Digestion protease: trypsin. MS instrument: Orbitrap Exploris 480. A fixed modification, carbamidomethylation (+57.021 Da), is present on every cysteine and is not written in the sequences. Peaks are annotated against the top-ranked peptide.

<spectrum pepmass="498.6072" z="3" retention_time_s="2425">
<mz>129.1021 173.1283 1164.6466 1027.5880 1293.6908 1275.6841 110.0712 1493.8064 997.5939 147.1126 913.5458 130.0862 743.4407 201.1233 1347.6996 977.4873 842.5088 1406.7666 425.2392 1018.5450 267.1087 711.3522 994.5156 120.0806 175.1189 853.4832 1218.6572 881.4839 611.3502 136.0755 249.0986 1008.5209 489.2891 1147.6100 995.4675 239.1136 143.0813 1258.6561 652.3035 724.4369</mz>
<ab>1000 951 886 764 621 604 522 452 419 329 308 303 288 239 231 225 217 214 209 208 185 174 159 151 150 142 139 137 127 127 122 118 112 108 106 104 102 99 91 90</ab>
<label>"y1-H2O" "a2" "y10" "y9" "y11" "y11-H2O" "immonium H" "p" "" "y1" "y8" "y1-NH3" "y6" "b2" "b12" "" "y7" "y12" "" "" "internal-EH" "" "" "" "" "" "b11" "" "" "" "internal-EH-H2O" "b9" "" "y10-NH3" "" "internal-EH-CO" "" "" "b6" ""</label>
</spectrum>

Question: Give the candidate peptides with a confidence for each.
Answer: SLEHNAVTRPLEK
Estimated probability: 99%
Alternative assignments: none